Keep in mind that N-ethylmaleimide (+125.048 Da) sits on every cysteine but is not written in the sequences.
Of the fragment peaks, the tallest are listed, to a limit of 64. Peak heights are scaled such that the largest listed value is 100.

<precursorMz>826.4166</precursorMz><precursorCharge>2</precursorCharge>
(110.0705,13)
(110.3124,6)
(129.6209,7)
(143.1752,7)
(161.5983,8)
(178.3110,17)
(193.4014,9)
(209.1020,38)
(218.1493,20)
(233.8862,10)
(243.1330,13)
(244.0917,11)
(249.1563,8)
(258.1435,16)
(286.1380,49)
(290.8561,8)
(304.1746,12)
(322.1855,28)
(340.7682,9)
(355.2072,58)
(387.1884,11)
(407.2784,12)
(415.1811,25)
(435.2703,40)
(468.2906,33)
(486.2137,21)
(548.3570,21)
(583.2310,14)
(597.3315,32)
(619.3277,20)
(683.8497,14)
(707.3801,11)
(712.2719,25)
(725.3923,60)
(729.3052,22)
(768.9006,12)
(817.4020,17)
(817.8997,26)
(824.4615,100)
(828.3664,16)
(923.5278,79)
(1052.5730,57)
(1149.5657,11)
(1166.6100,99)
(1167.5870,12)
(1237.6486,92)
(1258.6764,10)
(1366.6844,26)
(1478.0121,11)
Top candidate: DGLEANEVVQEIHAK
Certainty: 99%
Explained intensity: 83% | Backbone bonds with an ion: 12 of 14 | Measured neutral mass: 1650.819 Da
Fragment annotation: 218.1493 is y(2) | 355.2072 is y(3) | 468.2906 is y(4) | 597.3315 is y(5) | 725.3923 is y(6) | 824.4615 is y(7) | 923.5278 is y(8) | 1052.5730 is y(9) | 1166.6100 is y(10) | 1237.6486 is y(11) | 619.3277 is y(11)²⁺ | 1366.6844 is y(12) | 683.8497 is y(12)²⁺ | 768.9006 is y(14)²⁺ | 286.1380 is b(3) | 415.1811 is b(4) | 486.2137 is b(5) | 729.3052 is b(7) | 828.3664 is b(8) | 707.3801 is y(6)-H2O | 583.2310 is b(6)-NH3 | 712.2719 is b(7)-NH3 | 258.1435 is a(3) | 387.1884 is a(4) | 817.4020 is precursor-H2O²⁺ | 817.8997 is precursor-NH3²⁺ | 209.1020 is internal-HA | 243.1330 is internal-LE | 244.0917 is internal-NE | 322.1855 is internal-IHA | 110.0705 is immonium H

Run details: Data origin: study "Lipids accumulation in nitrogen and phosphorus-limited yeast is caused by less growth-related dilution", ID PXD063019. Organisms in this study: Yarrowia lipolytica and Rhodotorula toruloides. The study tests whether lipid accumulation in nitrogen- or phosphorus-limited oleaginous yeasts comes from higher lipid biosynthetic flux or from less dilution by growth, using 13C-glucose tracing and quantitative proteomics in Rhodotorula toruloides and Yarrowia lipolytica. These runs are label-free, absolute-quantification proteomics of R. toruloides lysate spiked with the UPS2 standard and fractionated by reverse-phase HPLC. Proteins were cut into peptides with trypsin. The peptide ions were fragmented by HCD.